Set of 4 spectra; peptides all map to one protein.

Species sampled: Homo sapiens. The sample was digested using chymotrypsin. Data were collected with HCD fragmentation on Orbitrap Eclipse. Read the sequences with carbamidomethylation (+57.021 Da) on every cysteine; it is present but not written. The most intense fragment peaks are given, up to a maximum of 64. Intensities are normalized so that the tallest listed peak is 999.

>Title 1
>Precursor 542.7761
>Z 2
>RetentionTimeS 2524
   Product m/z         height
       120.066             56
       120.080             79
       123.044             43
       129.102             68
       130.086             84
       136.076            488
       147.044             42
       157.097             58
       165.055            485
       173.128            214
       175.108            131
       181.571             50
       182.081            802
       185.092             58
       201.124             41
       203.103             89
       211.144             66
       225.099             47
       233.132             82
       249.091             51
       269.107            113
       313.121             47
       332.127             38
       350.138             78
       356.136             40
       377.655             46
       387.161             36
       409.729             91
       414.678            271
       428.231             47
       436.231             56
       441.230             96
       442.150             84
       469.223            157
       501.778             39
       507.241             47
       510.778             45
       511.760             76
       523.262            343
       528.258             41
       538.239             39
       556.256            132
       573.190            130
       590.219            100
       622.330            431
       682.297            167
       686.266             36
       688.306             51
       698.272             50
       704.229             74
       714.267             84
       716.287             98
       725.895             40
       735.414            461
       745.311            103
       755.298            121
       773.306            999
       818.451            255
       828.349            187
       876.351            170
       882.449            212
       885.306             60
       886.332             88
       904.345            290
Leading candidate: TTM(ox)LVSRNF (0.99)
Annotated peaks:
imm F	120.080
a2	175.108
b2-H2O	185.092
b2	203.103
b3-H2O	332.127
b3	350.138
y3	436.231
precursor-CH4SO^2+	510.778
y4	523.262
y5	622.330
y6	735.414
y7-CH4SO	818.451
y7	882.449

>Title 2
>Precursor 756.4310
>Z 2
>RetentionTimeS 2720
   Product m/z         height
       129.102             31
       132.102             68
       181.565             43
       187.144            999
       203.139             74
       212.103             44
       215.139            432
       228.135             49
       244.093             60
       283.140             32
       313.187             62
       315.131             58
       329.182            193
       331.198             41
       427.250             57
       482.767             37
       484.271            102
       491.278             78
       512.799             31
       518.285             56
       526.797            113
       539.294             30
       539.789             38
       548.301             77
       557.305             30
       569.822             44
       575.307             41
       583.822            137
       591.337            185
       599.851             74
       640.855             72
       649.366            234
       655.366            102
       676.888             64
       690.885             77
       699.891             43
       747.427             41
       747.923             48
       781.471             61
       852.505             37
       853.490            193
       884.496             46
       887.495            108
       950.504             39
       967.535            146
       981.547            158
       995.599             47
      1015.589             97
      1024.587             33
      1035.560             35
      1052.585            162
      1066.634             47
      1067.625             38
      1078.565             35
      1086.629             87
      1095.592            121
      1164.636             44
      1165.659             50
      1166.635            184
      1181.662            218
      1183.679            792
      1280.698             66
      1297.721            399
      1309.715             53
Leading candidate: TINPAKRITADQAL (0.99)
Annotated peaks:
y1	132.102
a2	187.144
y2	203.139
internal NP	212.103
b2	215.139
internal IN	228.135
internal DQ	244.093
internal NPA	283.140
y3-H2O	313.187
internal ADQ	315.131
b3	329.182
y3	331.198
b11^2+	591.337
y12-NH3^2+	640.855
y12^2+	649.366
b12^2+	655.366
b13^2+	690.885
precursor-H2O^2+	747.427
precursor-NH3^2+	747.923
b7	781.471
y8	887.495
b9	995.599
y9	1015.589
b10	1066.634
y10	1086.629
b11-NH3	1164.636
y11-H2O	1165.659
b11	1181.662
y11	1183.679
y12-NH3	1280.698
y12	1297.721
b12	1309.715

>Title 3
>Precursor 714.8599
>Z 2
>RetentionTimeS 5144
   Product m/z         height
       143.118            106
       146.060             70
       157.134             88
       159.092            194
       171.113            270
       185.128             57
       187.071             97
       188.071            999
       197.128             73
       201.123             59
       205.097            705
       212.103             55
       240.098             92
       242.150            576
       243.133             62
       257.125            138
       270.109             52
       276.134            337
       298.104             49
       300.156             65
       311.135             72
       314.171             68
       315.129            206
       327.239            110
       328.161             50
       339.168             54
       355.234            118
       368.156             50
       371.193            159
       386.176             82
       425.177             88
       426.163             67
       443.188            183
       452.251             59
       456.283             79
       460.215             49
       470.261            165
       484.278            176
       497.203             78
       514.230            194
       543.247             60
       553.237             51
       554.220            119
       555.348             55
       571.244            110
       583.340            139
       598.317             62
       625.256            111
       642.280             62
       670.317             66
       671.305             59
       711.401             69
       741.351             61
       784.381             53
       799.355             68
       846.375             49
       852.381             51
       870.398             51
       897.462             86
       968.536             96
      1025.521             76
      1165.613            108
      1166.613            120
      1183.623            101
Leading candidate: GLAIEVQGEQQAW (0.99)
Annotated peaks:
a2	143.118
imm W	159.092
b2	171.113
y1	205.097
b3	242.150
y2	276.134
internal AIE	314.171
internal QGE	315.129
a4	327.239
internal QQA	328.161
b4	355.234
internal QGEQ	443.188
a5	456.283
internal IEVQ	470.261
b5	484.278
a6	555.348
b6	583.340
b7	711.401
y7	846.375
b9	897.462
b10	1025.521

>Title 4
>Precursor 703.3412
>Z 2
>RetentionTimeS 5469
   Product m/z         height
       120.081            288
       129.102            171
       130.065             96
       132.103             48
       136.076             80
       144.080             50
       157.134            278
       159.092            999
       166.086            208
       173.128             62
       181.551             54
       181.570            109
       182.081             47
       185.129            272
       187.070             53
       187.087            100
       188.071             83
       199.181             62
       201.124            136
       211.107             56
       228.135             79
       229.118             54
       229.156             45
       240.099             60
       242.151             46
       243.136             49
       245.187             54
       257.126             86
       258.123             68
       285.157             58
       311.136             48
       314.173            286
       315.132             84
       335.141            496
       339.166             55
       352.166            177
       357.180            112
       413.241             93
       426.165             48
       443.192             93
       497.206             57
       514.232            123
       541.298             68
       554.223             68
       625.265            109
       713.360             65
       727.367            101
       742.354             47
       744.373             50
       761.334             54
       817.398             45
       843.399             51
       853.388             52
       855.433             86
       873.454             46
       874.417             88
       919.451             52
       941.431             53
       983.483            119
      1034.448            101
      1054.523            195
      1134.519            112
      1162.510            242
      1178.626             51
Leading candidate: AIEVQGEQQAWF (0.99)
Annotated peaks:
imm F	120.081
a2	157.134
imm W	159.092
y1	166.086
b2	185.129
internal GE	187.070
internal EV-CO	201.124
internal EV-H2O	211.107
internal VQ	228.135
internal EV	229.118
internal IE	243.136
internal QQ	257.126
internal AW	258.123
internal VQG	285.157
b3	314.173
internal QGE	315.132
internal EVQ-H2O	339.166
y2	352.166
internal EVQ	357.180
b4	413.241
internal QGEQ	443.192
b5	541.298
b7	727.367
b8	855.433
b9	983.483
b10	1054.523

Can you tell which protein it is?
Calcium/calmodulin-dependent protein kinase type II subunit gamma (CAMK2G, Q13555).

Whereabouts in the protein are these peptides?
GLAIEVQGEQQAW (159-171), AIEVQGEQQAWF (161-172), TINPAKRITADQAL (254-267), TTMLVSRNF (306-314).

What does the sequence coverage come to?
7%, that is 37 of 558 residues.